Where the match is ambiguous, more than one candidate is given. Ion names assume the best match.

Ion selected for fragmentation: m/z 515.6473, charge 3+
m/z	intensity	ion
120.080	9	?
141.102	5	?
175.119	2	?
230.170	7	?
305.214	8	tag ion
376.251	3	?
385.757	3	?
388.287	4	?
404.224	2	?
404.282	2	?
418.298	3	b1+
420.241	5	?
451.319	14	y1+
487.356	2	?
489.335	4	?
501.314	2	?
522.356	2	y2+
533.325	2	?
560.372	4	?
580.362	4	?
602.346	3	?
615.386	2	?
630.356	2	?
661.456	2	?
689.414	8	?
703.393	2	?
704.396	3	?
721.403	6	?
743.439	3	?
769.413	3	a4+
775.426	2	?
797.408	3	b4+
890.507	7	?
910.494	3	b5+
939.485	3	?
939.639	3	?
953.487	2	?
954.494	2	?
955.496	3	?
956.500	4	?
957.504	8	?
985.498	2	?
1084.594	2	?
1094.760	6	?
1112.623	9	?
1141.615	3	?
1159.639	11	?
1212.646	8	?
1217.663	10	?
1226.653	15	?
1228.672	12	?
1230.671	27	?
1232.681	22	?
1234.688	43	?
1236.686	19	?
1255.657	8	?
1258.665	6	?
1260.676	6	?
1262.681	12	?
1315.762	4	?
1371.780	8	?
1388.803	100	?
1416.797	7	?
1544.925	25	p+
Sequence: (+304.21)-LNNELLAK(+304.21) with a sodium ion in place of a proton (+21.982 Da) (unlocalised) (tentative, 40%); alternatively another sequence or form (tentative, 60%)
Precursor neutral mass: 1543.920 Da

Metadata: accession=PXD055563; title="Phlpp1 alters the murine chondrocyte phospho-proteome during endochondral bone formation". The sample is from Mus musculus. The sample: material: chondrocytes; extract: total protein (unenriched); fraction: 12. Digestion enzyme: trypsin. Instrument for these spectra: Orbitrap Fusion Lumos.